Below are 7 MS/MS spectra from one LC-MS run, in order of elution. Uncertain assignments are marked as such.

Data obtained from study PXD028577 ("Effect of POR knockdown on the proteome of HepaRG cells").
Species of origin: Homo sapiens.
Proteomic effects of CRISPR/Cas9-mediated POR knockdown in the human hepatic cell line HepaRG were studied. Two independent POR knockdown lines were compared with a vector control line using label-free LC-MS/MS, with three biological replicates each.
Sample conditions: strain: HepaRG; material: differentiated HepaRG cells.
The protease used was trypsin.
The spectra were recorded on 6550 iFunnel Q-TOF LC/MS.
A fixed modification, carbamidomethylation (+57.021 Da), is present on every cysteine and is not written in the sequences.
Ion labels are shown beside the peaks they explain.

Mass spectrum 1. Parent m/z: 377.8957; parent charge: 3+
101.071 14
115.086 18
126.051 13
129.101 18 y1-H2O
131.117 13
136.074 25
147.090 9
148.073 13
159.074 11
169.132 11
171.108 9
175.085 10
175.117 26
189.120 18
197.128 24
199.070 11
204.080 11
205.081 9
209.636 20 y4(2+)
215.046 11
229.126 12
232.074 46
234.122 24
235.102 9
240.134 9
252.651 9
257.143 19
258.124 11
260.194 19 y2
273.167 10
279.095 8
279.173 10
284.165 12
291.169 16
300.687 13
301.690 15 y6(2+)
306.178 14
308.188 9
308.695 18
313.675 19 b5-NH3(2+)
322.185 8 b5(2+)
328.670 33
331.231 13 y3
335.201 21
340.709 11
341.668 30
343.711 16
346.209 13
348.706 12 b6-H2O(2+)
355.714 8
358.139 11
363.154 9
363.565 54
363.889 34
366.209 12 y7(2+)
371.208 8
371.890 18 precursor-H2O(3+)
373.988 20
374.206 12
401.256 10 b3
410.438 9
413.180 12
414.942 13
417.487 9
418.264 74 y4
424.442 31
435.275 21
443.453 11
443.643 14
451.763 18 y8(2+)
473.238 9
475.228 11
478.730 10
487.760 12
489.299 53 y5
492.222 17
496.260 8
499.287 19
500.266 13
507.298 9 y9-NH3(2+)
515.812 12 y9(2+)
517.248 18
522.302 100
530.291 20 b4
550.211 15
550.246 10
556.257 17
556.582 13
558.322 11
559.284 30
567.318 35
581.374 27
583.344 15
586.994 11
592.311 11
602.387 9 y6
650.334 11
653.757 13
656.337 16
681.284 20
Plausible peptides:
1. TKK[+43.0058]ELASALK - 0.65
2. TK[+43.0058]KELASALK - 0.20
Positional isomers that this scan does not fully resolve.
Neutral mass: 1130.665 Da

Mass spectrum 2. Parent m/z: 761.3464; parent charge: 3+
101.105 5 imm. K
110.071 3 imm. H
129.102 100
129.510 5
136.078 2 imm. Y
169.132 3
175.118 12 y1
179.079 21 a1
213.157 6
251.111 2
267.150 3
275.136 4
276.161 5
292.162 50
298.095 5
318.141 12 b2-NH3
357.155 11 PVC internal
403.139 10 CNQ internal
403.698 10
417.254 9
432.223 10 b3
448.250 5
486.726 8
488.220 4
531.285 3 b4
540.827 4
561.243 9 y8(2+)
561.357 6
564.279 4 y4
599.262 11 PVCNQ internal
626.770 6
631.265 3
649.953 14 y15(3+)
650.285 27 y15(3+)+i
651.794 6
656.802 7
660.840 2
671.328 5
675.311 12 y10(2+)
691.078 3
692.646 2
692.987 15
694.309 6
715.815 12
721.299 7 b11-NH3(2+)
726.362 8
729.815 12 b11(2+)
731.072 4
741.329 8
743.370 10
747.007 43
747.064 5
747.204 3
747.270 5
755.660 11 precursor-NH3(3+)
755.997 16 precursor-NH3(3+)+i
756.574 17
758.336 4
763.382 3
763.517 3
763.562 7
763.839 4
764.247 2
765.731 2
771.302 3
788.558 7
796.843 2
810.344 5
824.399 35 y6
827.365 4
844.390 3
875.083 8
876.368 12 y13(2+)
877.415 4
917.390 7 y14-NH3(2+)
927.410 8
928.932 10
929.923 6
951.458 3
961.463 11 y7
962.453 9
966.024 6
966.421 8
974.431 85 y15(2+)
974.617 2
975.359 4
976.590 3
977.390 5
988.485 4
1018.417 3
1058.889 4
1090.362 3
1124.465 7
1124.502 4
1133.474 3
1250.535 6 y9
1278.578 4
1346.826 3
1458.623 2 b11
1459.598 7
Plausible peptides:
1. [+43.0058]-YKPVCNQVECHPYFNQR - 0.75
2. YK[+43.0058]PVCNQVECHPYFNQR - 0.10
Positional isomers that this scan does not fully resolve.
Neutral mass: 2281.017 Da

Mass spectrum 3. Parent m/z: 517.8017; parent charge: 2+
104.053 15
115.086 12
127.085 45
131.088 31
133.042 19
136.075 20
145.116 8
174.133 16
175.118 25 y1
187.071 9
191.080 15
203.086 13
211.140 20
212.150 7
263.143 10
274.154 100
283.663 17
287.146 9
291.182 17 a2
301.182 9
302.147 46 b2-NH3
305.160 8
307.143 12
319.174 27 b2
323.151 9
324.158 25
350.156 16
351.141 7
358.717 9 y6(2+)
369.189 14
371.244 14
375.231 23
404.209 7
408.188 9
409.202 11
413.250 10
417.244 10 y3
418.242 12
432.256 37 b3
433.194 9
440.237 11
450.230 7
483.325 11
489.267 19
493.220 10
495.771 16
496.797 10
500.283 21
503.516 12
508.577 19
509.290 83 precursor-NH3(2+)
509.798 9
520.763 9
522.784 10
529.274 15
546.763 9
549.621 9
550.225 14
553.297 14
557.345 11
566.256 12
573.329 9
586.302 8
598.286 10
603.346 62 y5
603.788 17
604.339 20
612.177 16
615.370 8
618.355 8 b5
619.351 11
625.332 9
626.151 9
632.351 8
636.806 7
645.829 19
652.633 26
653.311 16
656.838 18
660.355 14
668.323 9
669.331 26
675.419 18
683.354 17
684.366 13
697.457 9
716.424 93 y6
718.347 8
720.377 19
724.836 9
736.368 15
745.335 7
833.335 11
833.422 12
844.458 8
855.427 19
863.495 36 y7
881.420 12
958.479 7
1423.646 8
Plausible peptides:
1. K[+43.0058]FLSVLER - 0.85
2. [+43.0058]-KFLSVLER - 0.05
Positional isomers that this scan does not fully resolve.
Modified residues: carbamylation on K1 | Bonds covered: 5 of 7 | Organism: Homo sapiens | Neutral mass: 1033.589 Da

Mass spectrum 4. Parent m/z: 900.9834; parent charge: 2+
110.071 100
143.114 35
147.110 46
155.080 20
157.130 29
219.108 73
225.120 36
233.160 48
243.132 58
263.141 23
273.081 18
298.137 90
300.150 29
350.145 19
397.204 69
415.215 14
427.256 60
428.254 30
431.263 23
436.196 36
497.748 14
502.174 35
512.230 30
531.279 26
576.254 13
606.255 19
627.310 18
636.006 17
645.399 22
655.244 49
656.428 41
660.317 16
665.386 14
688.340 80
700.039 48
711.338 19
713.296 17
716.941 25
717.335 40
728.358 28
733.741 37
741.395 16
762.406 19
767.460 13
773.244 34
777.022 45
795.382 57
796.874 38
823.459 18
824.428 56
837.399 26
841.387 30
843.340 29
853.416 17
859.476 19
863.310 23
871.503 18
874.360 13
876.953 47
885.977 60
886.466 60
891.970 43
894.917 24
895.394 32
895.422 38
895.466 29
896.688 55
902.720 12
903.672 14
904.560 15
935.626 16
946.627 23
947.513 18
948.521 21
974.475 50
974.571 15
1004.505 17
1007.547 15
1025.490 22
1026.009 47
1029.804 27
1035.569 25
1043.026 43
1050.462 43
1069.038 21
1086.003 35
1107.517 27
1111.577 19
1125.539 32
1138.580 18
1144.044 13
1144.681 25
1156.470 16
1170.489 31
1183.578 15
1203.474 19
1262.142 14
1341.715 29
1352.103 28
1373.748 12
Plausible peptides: unassigned
Neutral mass: 1799.952 Da

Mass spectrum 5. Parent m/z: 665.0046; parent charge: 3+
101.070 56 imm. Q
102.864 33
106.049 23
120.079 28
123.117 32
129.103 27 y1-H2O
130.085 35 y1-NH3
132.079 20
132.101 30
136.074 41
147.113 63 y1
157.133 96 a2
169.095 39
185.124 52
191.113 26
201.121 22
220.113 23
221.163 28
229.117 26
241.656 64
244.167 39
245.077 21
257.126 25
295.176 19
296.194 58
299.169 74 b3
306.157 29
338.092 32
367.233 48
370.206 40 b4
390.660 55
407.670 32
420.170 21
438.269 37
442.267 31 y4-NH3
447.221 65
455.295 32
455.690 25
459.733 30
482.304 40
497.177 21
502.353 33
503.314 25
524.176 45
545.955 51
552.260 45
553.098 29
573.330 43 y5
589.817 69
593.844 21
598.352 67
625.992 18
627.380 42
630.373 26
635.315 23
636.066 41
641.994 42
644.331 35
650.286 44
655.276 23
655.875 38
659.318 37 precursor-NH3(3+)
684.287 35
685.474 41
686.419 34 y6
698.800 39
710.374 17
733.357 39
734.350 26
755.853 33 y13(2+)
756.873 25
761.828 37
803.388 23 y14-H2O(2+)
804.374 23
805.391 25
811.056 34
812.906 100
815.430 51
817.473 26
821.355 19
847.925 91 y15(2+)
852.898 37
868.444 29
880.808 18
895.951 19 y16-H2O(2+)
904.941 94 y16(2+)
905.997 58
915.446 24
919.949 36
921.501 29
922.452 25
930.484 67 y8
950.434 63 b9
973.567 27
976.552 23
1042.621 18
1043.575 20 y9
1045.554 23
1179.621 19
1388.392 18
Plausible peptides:
1. ALNALCDGLIDELNQALK + a sodium ion in place of a proton (+21.982 Da) (site open) - 0.90
Organism: Homo sapiens | Neutral mass: 1991.992 Da

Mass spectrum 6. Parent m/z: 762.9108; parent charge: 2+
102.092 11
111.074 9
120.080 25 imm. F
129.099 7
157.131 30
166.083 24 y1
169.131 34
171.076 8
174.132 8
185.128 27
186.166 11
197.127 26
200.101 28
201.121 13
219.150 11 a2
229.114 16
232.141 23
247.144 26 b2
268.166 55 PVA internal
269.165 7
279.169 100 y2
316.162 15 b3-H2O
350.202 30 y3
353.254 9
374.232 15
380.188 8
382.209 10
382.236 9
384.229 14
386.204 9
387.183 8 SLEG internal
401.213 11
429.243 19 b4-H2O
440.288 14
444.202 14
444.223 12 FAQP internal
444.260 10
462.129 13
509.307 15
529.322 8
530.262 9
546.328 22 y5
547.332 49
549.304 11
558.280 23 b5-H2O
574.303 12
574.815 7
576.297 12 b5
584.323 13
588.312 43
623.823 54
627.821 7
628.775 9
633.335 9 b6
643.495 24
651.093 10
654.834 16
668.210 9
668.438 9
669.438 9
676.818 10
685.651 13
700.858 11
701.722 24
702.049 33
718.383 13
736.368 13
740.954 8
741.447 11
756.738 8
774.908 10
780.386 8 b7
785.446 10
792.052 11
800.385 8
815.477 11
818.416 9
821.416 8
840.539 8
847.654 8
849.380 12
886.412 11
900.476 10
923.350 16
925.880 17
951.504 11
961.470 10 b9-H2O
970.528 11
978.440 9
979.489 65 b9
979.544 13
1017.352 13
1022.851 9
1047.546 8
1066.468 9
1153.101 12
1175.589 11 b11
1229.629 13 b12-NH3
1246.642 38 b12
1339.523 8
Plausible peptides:
1. FVSLEGFAQPVAIF - 0.99
Modified residues: none | Bonds covered: 8 of 13 | Organism: Homo sapiens | Neutral mass: 1523.807 Da

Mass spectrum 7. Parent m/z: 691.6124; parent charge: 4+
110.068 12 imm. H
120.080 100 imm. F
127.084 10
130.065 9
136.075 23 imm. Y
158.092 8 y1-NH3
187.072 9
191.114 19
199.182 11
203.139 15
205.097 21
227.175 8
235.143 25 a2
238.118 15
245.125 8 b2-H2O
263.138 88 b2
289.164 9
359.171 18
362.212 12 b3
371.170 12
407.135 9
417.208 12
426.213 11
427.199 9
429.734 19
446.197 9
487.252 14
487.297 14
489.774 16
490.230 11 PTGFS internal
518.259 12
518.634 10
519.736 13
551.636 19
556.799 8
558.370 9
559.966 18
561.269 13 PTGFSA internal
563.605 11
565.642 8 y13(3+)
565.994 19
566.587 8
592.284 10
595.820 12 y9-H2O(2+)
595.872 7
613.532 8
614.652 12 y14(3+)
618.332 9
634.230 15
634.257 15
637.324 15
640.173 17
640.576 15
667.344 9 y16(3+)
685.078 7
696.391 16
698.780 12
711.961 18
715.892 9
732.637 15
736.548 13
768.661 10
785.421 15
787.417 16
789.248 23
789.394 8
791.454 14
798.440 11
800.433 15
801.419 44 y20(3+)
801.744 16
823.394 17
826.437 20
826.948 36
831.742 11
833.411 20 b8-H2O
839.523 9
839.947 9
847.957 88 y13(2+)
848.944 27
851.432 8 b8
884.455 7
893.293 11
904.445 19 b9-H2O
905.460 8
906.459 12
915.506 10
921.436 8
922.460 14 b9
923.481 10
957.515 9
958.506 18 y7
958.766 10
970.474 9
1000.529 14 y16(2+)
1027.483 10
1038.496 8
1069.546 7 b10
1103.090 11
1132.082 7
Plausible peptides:
1. VYVPTGFSAFPFELLHTPEK[+43.0058]WVR - 0.35
Neutral mass: 2762.420 Da